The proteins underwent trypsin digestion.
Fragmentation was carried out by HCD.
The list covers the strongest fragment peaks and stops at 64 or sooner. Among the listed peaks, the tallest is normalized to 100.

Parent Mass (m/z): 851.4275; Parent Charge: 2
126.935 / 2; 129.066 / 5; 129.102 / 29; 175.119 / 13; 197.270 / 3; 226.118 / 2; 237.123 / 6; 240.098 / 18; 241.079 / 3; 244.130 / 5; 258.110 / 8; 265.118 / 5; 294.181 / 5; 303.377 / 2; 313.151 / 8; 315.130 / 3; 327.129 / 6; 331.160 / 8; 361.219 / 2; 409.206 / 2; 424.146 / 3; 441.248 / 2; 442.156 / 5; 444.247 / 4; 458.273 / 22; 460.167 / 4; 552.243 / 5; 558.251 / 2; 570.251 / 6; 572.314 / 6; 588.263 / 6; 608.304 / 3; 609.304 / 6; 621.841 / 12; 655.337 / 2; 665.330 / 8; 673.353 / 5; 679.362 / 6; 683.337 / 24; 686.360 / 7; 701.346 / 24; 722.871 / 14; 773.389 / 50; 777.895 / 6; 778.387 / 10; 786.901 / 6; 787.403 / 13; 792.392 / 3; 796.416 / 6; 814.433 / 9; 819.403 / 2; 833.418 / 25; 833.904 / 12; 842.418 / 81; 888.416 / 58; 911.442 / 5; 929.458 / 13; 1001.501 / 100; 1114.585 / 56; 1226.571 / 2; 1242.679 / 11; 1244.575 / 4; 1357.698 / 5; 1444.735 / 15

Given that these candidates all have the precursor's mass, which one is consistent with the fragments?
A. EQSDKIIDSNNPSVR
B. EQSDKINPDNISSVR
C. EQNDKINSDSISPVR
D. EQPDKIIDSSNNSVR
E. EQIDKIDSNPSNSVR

Option A. b and y ions matched: 23 for A, 15 for B, 7 for C, 6 for D and 9 for E.

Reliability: very strong, 99%
Fragment annotation: 175.119: y1, 240.098: b2-H2O, 241.079: b2-NH3, 244.130: internal DK, 258.110: b2, 313.151: internal SDK-H2O, 327.129: b3-H2O, 331.160: internal SDK, 361.219: y3, 441.248: y4-NH3, 442.156: b4-H2O, 444.247: internal SDKI, 458.273: y4, 460.167: b4, 570.251: b5-H2O, 572.314: y5, 588.263: b5, 621.841: y11^2+, 673.353: a6, 679.362: y12^2+, 683.337: b6-H2O, 686.360: y6, 701.346: b6, 722.871: y13^2+, 773.389: y7, 777.895: y14-H2O^2+, 778.387: y14-NH3^2+, 786.901: y14^2+, 796.416: b7-H2O, 814.433: b7, 842.418: prec-H2O^2+, 888.416: y8, 911.442: b8-H2O, 929.458: b8, 1001.501: y9, 1114.585: y10, 1226.571: b11-H2O, 1242.679: y11, 1244.575: b11, 1357.698: y12, 1444.735: y13